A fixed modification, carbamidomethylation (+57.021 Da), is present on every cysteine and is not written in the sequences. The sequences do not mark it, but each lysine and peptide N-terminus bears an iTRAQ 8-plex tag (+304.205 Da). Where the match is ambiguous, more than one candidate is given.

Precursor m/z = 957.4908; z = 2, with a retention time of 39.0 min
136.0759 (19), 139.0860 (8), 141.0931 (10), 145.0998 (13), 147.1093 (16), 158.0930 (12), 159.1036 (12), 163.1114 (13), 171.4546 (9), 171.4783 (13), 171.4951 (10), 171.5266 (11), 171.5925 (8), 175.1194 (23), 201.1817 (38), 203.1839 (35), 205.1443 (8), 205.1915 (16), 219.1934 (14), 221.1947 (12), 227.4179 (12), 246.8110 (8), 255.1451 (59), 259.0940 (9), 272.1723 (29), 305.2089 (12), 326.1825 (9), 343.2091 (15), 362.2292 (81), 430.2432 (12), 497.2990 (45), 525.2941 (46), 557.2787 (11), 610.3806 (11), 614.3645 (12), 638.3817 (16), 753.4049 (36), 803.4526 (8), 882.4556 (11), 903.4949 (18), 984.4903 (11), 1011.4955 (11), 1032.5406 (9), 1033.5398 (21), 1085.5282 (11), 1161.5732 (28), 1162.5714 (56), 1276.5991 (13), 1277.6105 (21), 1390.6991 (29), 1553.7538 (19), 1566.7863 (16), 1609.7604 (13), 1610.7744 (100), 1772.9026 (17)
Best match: GYLDEETSTALSAPR (high, 99%)
Modifications: only the fixed ones
Formula: C75[13C]7H132N21[15N]O30
Mass error: -0.8 ppm
Backbone bonds with an ion: 11 of 14
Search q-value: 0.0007
Measured neutral mass: 1912.967 Da
Order taken from the database: T7-T9, A10-L11
Peak labels:
Y immonium	136.08
y1-NH3	158.09
y1	175.12
y2-NH3	255.15
internal EE	259.09
y2	272.17
y3-NH3	326.18
y3	343.21
b1	362.23
y4	430.24
a2	497.30
b2	525.29
a3	610.38
y6	614.36
b3	638.38
b4	753.40
b5	882.46
y9	903.49
b6	1011.50
y10	1032.54
y11	1161.57
y12	1276.60
b12-H2O	1553.75

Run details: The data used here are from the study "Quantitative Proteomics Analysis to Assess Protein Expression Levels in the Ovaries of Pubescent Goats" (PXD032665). The sample analysed here came from Capra hircus. Recorded for this sample: strain: Anhui white goat; material: ovary; itraq mix: prepubertal and pubertal ovaries. Proteolysis: trypsin. The measurements were made on Q Exactive HF.